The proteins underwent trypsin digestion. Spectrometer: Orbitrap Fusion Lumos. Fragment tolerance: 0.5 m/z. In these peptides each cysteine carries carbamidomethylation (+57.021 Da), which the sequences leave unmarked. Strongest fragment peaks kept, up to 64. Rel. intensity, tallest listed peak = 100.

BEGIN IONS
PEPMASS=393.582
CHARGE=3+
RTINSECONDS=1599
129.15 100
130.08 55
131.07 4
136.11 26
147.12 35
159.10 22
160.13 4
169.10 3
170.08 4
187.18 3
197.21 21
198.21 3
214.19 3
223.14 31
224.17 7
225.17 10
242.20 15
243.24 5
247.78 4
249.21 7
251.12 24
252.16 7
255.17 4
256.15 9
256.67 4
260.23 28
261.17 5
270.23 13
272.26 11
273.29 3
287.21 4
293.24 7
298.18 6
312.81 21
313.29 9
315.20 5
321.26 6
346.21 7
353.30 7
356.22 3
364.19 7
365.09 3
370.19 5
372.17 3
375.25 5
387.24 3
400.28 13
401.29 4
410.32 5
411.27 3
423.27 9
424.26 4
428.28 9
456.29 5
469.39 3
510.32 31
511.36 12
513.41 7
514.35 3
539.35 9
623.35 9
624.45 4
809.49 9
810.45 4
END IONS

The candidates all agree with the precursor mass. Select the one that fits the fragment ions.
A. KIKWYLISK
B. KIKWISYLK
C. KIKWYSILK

Answer: B
Match counts for b and y ions: 6 for A, 11 for B and 9 for C.

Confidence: 0.99
Fragment ions: y1 (147.12) | y2 (260.23) | y3 (423.27) | y4 (510.32) | y4^2+ (256.15) | y5 (623.35) | y6 (809.49) | y7^2+ (469.39) | y7^3+ (313.29) | b2 (242.20) | y1-H2O (129.15) | b2-NH3 (225.17) | b3-NH3 (353.30) | b4-NH3 (539.35) | a2 (214.19) | imm. Y (136.11) | imm. W (159.10) | y4 13C (511.36) | y5 13C (624.45) | y6 13C (810.45)